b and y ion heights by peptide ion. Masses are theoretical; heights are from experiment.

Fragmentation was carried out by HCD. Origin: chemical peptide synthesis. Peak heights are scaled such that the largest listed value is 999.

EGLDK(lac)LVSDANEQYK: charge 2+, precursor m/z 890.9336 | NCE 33
147.113 102 y1
187.071 127 b2
300.155 47 b3
310.176 134 y2
415.182 111 b4
438.235 152 y3
567.277 146 y4
615.298 187 b5
681.320 176 y5
728.383 85 b6
752.357 283 y6
867.384 220 y7
954.416 999 y8
1053.485 913 y9
1166.569 549 y10
1366.685 133 y11
1481.712 104 y12

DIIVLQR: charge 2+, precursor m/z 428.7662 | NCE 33
175.119 237 y1
229.118 336 b2
303.178 102 y2
342.202 66 b3
416.262 483 y3
441.271 8 b4
515.330 776 y4
628.414 999 y5

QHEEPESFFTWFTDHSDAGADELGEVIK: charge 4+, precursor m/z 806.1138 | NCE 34
147.113 350 y1
260.197 483 y2
266.125 183 b2
311.135 64 b5^2
359.265 258 y3
375.656 38 b6^2
395.167 172 b3
419.172 84 b7^2
488.308 99 y4
492.707 125 b8^2
524.210 361 b4
545.329 999 y5
566.241 74 b9^2
616.765 35 b10^2
621.263 33 b5
658.413 608 y6
720.852 175 y14^2
750.305 137 b6
750.312 137 b19^3
778.365 71 y15^2
787.456 370 y7
828.889 166 y16^2
837.337 369 b7
855.347 40 b22^3
902.423 296 y17^2
902.483 290 y8
973.520 156 y9
984.406 722 b8
995.463 373 y18^2
1030.542 294 y10
1045.987 326 y19^2
1096.453 34 b18^2
1101.579 202 y11
1119.521 77 y20^2
1124.964 42 b19^2
1131.474 219 b9
1216.606 162 y12
1217.996 36 b21^2
1232.522 158 b10
1303.638 331 y13
1418.601 48 b11
1440.697 112 y14
1555.724 49 y15
1656.771 56 y16

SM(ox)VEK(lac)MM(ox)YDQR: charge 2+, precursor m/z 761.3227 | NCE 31
175.119 418 y1
235.075 999 b2
303.178 629 y2
334.143 333 b3
418.204 102 y3
430.175 19 y6^2
463.186 119 b4
530.234 70 y7^2
581.268 201 y4
610.238 19 b9^2
644.289 47 y9^2
663.302 61 b5
674.267 11 b10^2
728.303 172 y5
794.342 15 b6
859.344 298 y6
1059.460 148 y7
1188.502 182 y8
1287.571 170 y9
1347.526 33 b10

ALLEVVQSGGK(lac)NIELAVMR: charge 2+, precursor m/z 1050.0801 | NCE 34
175.119 258 y1
185.128 290 b2
298.213 246 b3
306.159 132 y2
405.228 132 y3
427.255 411 b4
476.265 174 y4
526.324 273 b5
589.349 199 y5
625.392 77 b6
718.392 213 y6
753.451 22 b7
755.909 51 b14^2
831.476 89 y7
945.519 230 y8
1145.635 92 y9
1202.656 220 y10
1259.678 691 y11
1346.710 999 y12
1474.768 707 y13
1510.811 139 b14
1573.837 667 y14
1672.905 157 y15
1801.948 52 y16